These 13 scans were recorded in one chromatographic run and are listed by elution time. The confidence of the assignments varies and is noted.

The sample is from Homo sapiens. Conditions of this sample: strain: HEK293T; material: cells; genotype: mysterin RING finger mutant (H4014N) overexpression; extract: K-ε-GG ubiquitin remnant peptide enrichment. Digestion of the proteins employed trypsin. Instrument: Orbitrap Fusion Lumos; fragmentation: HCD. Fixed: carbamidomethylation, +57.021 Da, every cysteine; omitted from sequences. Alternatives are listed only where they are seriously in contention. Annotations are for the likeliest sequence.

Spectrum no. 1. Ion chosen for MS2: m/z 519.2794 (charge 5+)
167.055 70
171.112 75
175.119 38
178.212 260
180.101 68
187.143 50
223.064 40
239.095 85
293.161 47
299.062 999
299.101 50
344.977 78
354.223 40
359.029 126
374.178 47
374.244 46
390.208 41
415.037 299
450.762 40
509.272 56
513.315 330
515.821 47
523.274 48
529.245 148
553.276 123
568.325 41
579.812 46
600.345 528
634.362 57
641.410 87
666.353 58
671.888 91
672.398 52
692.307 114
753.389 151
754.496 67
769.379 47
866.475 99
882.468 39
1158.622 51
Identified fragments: y1 = 175.119; y4 = 513.315; y5 = 641.410; y6 = 754.496; y8++ = 515.821; y14+++ = 600.345; b5 = 529.245; b6 = 692.307; int. PGK(gg)KED = 769.379
Peptide call: IM(ox)GPNYTPGK(gg)KEDLYLKPIQR picked at isotope +1
Match confidence: 0.45
Other contenders: IM(ox)GPNYTPGKK(gg)EDLYLKPIQR picked at isotope +1 (confidence 0.40)
Protein: Elongation factor 2 (EEF2, P13639) | Species: Homo sapiens

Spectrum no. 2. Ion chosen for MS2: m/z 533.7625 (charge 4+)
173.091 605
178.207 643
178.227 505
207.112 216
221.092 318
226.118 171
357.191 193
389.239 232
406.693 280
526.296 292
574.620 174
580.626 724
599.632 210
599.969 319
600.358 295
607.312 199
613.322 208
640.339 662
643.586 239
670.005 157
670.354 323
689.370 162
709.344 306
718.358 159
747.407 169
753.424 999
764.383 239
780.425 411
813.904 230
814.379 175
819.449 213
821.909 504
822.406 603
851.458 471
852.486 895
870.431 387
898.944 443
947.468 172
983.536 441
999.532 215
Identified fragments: y3 = 389.239; y4 = 526.296; y5 = 640.339; y6 = 753.424; y7 = 852.486; y8 = 983.536; y10++ = 670.354; y12++ = 764.383; y13++ = 821.909; y14++ = 870.431; y14+++ = 580.626; y15++ = 898.944; y15+++ = 599.632; b2 = 173.091; int. YG = 221.092; int. NK(gg) = 357.191; y15+++ isotope = 599.969; y13++ isotope = 822.406
Peptide call: TAYGPN(deam)GMNK(gg)MVINHLEK
Match confidence: 0.90
Other contenders: none
Bonds covered: 12 of 17 | Protein: T-complex protein 1 subunit theta (CCT8, P50990) | Species: Homo sapiens | Order not shown by the fragments: T1-A2, G7-M8, N9-K10, L16-K18

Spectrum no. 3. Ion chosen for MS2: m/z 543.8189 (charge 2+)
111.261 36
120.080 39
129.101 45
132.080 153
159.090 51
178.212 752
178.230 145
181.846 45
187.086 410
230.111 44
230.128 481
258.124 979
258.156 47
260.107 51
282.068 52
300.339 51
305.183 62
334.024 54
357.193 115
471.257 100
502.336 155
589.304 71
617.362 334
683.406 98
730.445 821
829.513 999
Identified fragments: y3 = 502.336; y4 = 617.362; y5 = 730.445; y6 = 829.513; b2 = 258.124; b3 = 357.193; y1-H2O = 129.101; a2 = 230.128; int. LDK(gg) = 471.257; imm W = 159.090
Peptide call: AWVLDK(gg)LK
Match confidence: 0.90
Other contenders: AWVLDKLK(gg) (confidence 0.05)
Bonds covered: 4 of 7 | Cleavage: one end was not made by the enzyme | Order not shown by the fragments: A1-W2, K6-K8

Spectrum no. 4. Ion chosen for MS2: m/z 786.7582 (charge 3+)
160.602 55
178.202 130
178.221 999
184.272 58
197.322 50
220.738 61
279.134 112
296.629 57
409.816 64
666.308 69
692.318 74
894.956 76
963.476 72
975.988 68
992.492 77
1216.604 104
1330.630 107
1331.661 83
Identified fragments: y6 = 692.318; y11 = 1216.604; y13 = 1330.630; y17++ = 894.956
Peptide call: MKPLVVFVLGGPGAGK(gg)GTQCAR picked at isotope +1
Match confidence: 0.45
Other contenders: MK(gg)PLVVFVLGGPGAGKGTQCAR picked at isotope +1 (confidence 0.15)

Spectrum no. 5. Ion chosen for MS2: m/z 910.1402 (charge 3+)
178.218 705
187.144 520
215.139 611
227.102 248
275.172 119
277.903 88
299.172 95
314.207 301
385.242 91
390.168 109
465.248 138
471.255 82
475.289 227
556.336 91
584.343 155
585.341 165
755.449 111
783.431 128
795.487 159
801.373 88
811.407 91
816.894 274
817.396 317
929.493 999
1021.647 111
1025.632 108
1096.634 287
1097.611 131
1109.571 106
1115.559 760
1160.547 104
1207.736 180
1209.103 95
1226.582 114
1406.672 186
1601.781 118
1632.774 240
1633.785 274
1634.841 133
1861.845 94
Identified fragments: y2 = 275.172; y4 = 475.289; y8 = 929.493; y8++ = 465.248; y10 = 1115.559; y12 = 1406.672; y14 = 1632.774; y14++ = 816.894; b2 = 215.139; b3 = 314.207; b4 = 385.242; b6 = 755.449; b9 = 1096.634; y11-NH3 = 1226.582; a2 = 187.144; int. PE = 227.102; int. VAQ = 299.172; int. PEY = 390.168; int. K(gg)ID = 471.255; int. K(gg)IDL = 584.343; y14++ isotope = 817.396; y14 isotope = 1633.785
Peptide call: TLVAQK(gg)IDLPEYQGEPDEISIQK
Match confidence: 0.90
Other contenders: none
Bonds covered: 10 of 22 | Protein: Inosine triphosphate pyrophosphatase (ITPA, Q9BY32) | Species: Homo sapiens | Cleavage: one end was not made by the enzyme | Order not shown by the fragments: T1-L2, Q5-K6, I7-L9, P10-E11, Y12-Q13, G14-E15, P16-I19, S20-I21, Q22-K23

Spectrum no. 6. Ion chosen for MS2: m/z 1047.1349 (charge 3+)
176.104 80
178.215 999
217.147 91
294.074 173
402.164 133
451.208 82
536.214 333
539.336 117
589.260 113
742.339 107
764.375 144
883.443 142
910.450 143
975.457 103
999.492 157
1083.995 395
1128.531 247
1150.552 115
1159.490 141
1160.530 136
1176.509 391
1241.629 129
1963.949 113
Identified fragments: y2 = 294.074; y3 = 536.214; y9 = 1176.509; b6 = 742.339; b9 = 999.492; b10 = 1128.531; b11 = 1241.629; b14++ = 764.375; y9-NH3 = 1159.490; b8-H2O = 910.450
Peptide call: AYHEQLSVAEITNACFEPANQMVK(gg)CD
Match confidence: 0.90
Other contenders: none
Bonds covered: 8 of 25 | Cleavage: one end was not made by the enzyme | Order not shown by the fragments: A1-L6, S7-A9, T12-A14, C15-E17, P18-V23, C25-D26

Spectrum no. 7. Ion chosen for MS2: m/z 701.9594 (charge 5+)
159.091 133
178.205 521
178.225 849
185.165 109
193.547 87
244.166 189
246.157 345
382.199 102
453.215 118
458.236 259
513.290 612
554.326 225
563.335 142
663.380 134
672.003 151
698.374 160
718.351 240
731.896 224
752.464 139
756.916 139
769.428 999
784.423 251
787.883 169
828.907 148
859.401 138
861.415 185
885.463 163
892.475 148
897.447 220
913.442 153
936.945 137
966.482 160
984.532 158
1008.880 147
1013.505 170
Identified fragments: y2 = 246.157; y4 = 458.236; y6 = 718.351; y13++ = 787.883; y14++ = 861.415; b14++ = 892.475; a2 = 185.165
Peptide call: VITFHK(gg)KEPFELEAFYTNLHEVPYPDAR picked at isotope +1
Match confidence: 0.35
Other contenders: VITFHKK(gg)EPFELEAFYTNLHEVPYPDAR picked at isotope +1 (confidence 0.25)

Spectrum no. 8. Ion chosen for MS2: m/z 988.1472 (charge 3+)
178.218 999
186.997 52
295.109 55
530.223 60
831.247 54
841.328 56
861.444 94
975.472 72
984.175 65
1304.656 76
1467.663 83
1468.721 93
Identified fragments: y8 = 861.444; y9 = 975.472; y12 = 1304.656
Peptide call: QYEAYVQALEGK(gg)YTDLNSNDVTGLR picked at isotope +1
Match confidence: 0.60
Other contenders: none

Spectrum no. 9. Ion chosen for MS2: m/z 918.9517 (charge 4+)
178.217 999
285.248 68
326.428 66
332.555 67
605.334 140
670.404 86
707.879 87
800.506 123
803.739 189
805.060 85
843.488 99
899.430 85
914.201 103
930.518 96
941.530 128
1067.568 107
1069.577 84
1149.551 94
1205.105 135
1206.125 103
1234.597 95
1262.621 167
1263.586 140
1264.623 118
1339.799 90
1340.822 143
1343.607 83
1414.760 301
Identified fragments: y5 = 605.334; y8 = 930.518; y9 = 1067.568; y19++ = 1205.105; y19+++ = 803.739; b8 = 899.430; b11 = 1262.621; precursor-NH3++++ = 914.201
Peptide call: GVDRIDENYSLPTCK(gg)GFFNIYHPLDPVAYR picked at isotope +2
Match confidence: 0.60
Other contenders: none

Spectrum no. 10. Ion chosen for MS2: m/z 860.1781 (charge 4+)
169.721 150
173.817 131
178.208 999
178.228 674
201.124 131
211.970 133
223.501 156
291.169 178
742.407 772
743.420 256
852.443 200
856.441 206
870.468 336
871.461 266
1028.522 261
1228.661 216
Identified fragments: y6 = 742.407; y7 = 856.441; y9 = 1028.522; y11 = 1228.661; b8 = 870.468; b8-H2O = 852.443
Peptide call: EKAIEEGIPAFTCEEYVK(gg)SLTANPELIDR picked at isotope +1
Match confidence: 0.60
Other contenders: none

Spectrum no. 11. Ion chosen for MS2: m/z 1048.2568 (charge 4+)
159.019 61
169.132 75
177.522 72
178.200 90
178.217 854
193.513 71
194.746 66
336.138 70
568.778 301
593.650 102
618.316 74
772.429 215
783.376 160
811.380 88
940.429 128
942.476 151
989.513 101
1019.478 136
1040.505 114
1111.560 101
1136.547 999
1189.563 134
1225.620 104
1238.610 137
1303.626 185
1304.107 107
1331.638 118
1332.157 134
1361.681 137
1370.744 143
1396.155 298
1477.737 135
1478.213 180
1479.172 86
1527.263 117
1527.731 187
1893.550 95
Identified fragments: y7 = 811.380; y8 = 940.429; y10 = 1136.547; y10++ = 568.778; y11++ = 618.316; y13 = 1527.731; y21++ = 1189.563; b8 = 942.476; b11 = 1225.620; b23++ = 1238.610; b25++ = 1331.638; b26++ = 1396.155; b28++ = 1527.263
Peptide call: SK(gg)GHGFITPADGGPDIFLHISDVEGEYVPVEGDEVTYK picked at isotope +1
Match confidence: 0.90
Other contenders: none
Bonds covered: 10 of 37 | Protein: Calcium-regulated heat-stable protein 1 (CARHSP1, Q9Y2V2) | Species: Homo sapiens | Order not shown by the fragments: S1-T8, P9-D11, G12-F17, L18-V23, E24-G25, P29-V30, G32-K38

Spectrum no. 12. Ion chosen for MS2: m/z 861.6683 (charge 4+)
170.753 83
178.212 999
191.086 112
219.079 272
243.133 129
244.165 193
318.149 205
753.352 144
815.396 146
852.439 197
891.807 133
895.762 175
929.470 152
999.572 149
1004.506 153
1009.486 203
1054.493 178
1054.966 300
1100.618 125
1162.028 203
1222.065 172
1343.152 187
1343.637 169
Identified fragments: y5 = 753.352; y23+++ = 1009.486; b2 = 219.079; b3 = 318.149; a2 = 191.086
Peptide call: SMVVGWVK(gg)EITQYHNIYADNQVMHFYR picked at isotope +1
Match confidence: 0.55
Other contenders: none

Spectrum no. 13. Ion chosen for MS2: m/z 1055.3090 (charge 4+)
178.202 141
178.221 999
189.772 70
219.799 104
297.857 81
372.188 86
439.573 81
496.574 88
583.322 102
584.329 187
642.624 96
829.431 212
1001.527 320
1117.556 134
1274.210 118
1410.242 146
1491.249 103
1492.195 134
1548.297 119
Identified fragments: y8 = 1001.527; y14++ = 829.431; y26++ = 1491.249; b4 = 372.188; b6 = 584.329
Peptide call: SLGNVIDPLDVIYGISLQGLHNQLLNSNLDPSEVEK(gg)AK picked at isotope +1
Match confidence: 0.50
Other contenders: none